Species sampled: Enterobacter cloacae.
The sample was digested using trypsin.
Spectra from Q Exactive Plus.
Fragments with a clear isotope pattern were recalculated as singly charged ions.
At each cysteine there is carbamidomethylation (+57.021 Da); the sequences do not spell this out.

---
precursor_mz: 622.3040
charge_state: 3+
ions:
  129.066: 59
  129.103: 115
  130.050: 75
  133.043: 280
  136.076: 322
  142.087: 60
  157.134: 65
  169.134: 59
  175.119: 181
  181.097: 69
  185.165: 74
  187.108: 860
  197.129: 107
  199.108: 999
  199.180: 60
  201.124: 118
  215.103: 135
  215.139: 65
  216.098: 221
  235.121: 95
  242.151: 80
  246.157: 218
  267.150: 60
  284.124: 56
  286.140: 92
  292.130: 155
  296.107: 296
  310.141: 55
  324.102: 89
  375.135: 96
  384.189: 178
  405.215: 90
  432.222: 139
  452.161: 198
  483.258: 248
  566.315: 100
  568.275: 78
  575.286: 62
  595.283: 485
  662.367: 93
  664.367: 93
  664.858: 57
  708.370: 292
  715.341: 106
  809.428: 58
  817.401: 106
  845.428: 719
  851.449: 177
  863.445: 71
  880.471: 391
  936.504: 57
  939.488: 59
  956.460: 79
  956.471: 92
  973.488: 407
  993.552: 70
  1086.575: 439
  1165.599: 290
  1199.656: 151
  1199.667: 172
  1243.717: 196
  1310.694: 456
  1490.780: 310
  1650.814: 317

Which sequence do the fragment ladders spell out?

With m/z 622.3040 and charge 3+, the precursor has a neutral mass of 1863.890 Da.

y series, C-terminal residue first, counted from water plus a proton (19.018):
y1 175.119: +156.101 = R
y2 246.157: +71.038 = A
y 432.222: +186.065 = a gap consistent with W, or A + D, or E + G
y 595.283: +163.061 = Y
y 708.370: +113.087 = L/I
y 845.428: +137.058 = H
y 973.488: +128.060 = Q
y 1086.575: +113.087 = L/I
y 1199.656: +113.081 = L/I
y 1490.780: +291.124 = a gap consistent with Q + Y
y 1650.814: +160.034 = C(+57.02)
From the last y ion to the whole peptide (MH+): 214.08 = a gap consistent with D + V

With a proton (1.007) as the starting point, the b ladder from the N-terminus reads:
b2 215.103: +214.096 = a gap consistent with D + V
b3 375.135: +160.032 = C(+57.02)

Together the steps give <214.096>C<291.124>LLQHLY<186.065>AR, with each open stretch written as its mass. Each L may be isoleucine.

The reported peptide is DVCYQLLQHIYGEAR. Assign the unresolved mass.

Gap 214.096 -> DV (214.095)
Gap 291.124 -> YQ (291.122)
Gap 186.065 -> GE (186.064)
Whole peptide: calculated 1863.894 Da, measured 1863.890.

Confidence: 0.99
Marked peaks:
175.119  y1
246.157  y2
432.222  y4
595.283  y5
708.370  y6
845.428  y7
973.488  y8
1086.575  y9
1199.656  y10
664.367  y11++
1490.780  y12
1650.814  y13
215.103  b2
375.135  b3
956.460  y8-NH3
1310.694  y11-NH3
817.401  y13-NH3++
187.108  a2
242.151  internal-QL
292.130  internal-YQ
296.107  internal-CY-CO
324.102  internal-CY
405.215  internal-YQL
452.161  internal-CYQ
133.043  Imm-C(cam)
136.076  Imm-Y
664.858  y11++ isotope